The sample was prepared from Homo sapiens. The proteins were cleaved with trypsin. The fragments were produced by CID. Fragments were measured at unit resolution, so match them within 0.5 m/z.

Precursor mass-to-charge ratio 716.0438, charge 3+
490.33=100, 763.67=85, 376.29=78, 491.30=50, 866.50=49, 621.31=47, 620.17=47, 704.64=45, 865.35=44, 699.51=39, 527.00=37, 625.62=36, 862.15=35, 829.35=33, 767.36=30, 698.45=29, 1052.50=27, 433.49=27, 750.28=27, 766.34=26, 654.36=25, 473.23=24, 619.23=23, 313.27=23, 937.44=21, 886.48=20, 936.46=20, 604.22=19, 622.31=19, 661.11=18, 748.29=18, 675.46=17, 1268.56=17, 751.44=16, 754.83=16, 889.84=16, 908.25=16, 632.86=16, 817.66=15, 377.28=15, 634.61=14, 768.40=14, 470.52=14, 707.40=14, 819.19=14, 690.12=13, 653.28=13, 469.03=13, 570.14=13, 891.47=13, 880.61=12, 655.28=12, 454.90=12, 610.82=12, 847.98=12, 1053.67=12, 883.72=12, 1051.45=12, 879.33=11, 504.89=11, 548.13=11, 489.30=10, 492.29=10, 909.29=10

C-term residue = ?
K, lysine.

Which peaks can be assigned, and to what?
{"490.33": "y2 or b2", "763.67": "b11(2+)", "376.29": "y1", "621.31": "y3", "865.35": "b5", "625.62": "b9-H2O(2+) or a3", "829.35": "y12(2+) or b12(2+)", "750.28": "y4", "766.34": "b4", "936.46": "b6", "604.22": "y3-NH3", "622.31": "y3 iso1", "751.44": "y4 iso1", "377.28": "y1 iso1", "634.61": "b9(2+)", "653.28": "b3", "570.14": "b8(2+)", "1051.45": "b7", "879.33": "y5", "504.89": "y6(2+)", "548.13": "y7(2+)"}

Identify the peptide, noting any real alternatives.
[TMT6plex]-IFYLVADSEEEMNK[TMT6plex]
Confidence: 0.99

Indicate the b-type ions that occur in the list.
b3, b4, b5, b6, b7, b8, b9 and b11.

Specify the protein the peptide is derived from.
GRB2-associated-binding protein 1 (GAB1, Q13480), residues 93 to 106.

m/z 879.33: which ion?
m/z 879.33 is labelled y5, which refers to the last 5 residues (EEMNK), charge 1+.